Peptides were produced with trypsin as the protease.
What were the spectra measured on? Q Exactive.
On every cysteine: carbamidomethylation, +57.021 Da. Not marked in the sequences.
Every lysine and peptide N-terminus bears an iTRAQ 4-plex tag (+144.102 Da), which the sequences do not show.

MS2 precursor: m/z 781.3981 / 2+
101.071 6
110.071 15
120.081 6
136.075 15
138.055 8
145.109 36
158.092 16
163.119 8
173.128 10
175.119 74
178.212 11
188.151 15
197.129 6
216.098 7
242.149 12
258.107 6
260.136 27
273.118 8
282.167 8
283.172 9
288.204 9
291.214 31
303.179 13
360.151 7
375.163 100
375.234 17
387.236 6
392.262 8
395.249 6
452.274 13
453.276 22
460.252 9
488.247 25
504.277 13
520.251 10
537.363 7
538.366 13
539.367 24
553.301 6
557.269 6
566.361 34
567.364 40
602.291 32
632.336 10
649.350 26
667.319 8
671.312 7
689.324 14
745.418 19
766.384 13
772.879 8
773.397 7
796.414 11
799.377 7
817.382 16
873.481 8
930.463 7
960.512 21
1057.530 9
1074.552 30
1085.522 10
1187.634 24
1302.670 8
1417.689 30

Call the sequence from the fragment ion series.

The precursor is at m/z 781.3981, its charge is 2+, and its neutral mass is 1560.782 Da.

Series: y; read from: C-terminus; start: water plus a proton (19.018):
y1 175.119: +156.101 = R
y2 288.204: +113.085 = L/I
y3 375.234: +87.030 = S
y4 504.277: +129.043 = E
y5 632.336: +128.059 = Q
y6 745.418: +113.082 = L/I
y7 873.481: +128.063 = Q
y8 960.512: +87.031 = S
y9 1074.552: +114.040 = N
y10 1187.634: +113.082 = L/I
y11 1302.670: +115.036 = D
Whole peptide (MH+) minus the last y ion: 259.12 = D with the terminal +144.10

The b series is read from the N-terminus and starts from a proton (1.007):
b1 260.136: +259.129 = D with the terminal +144.10
b2 375.163: +115.027 = D
b3 488.247: +113.084 = L/I
b4 602.291: +114.044 = N
b5 689.324: +87.033 = S
b6 817.382: +128.058 = Q
b7 930.463: +113.081 = L/I

The matching sequence is DDLNSQLQESLR, which has a calculated mass of 1560.787 Da. The ladders do not distinguish L from I.

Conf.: firm, 99%
Fragment matches: b2 (375.16), y1 (175.12), tag ion (145.11), b4 (602.29), y9 (1074.55), b1 (260.14), b3 (488.25), y10 (1187.63), y8 (960.51), y6 (745.42), y3 (375.23), y1-NH3 (158.09), b6 (817.38), b5 (689.32), y4 (504.28), internal QL (242.15), y5 (632.34), y9-NH3 (1057.53), a3 (460.25), y2 (288.20), prec-NH3++ (772.88), y11 (1302.67), y7 (873.48), b7 (930.46), internal SQ (216.10), b6-H2O (799.38), b5-H2O (671.31), internal QE (258.11), imm Q (101.07)